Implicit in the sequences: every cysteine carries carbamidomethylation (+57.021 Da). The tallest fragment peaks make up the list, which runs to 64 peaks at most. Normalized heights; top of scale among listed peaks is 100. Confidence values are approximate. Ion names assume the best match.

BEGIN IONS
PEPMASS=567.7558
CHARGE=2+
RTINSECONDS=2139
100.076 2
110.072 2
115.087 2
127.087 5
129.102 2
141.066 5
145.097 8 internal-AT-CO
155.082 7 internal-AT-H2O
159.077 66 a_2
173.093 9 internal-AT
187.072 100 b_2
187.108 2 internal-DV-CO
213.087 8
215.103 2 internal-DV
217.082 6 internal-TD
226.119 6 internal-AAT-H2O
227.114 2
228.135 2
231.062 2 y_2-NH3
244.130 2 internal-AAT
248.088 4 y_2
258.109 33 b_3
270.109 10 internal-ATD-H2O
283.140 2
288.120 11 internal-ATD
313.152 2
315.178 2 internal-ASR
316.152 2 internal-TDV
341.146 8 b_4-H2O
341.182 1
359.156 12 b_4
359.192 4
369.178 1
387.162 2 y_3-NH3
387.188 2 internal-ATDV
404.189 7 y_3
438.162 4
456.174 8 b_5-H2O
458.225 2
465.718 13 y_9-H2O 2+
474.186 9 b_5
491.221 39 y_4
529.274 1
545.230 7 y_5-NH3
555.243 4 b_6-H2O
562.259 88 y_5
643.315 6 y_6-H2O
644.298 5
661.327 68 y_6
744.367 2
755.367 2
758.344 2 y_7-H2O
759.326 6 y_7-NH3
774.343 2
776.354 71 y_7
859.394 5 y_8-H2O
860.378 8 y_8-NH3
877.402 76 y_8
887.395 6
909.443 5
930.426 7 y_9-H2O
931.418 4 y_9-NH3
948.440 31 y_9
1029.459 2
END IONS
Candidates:
* DAATDVASRND | firm
Modified residues: none; Elemental formula: C43H71N15O21; Calculated monoisotopic mass: 1133.4949 Da; Precursor error: +1.9 ppm; Matched intensity: 91%; Measured neutral mass: 1133.497 Da; Order taken from the database: D1-A2, N10-D11

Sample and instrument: The sample is from Homo sapiens. Experimental condition: material: stimulated saliva; extract: LysC and trypsin digest; method: nano-LC C18 reversed phase, Q Exactive HF, top12 DDA HCD. How were the ions fragmented? By HCD.